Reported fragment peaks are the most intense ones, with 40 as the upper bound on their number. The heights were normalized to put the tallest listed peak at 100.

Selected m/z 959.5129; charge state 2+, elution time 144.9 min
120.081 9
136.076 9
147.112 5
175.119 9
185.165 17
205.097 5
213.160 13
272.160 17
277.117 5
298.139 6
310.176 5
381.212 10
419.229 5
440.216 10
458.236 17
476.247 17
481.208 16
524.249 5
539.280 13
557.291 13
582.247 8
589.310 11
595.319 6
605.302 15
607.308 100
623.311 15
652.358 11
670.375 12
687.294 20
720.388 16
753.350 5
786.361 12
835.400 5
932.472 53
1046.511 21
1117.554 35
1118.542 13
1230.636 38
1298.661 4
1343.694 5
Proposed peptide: VLSSSTIIANPDIPEAYK
Probability: 0.99
Mods: none; Elemental formula: C86H140N20O29; Calculated mass: 1917.0095 Da; Matched intensity: 59%; Backbone bonds with an ion: 10 of 17; Taxon: Homo sapiens; Measured neutral mass: 1917.011 Da
Fragment ions: 136.08 immonium Y, 147.11 y_1, 185.17 a_2, 213.16 b_2, 298.14 internal PEA, 310.18 y_2, 381.21 y_3, 440.22 internal NPDI, 557.29 b_6-H2O, 607.31 y_5, 670.38 b_7-H2O, 720.39 y_6, 932.47 y_8, 1046.51 y_9, 1117.55 y_10, 1230.64 y_11

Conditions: The sample was taken from Homo sapiens. Experimental condition: material: colorectal tissue, microdissected cells (FFPE); clinical group: cancer. Fragmentation was carried out by HCD.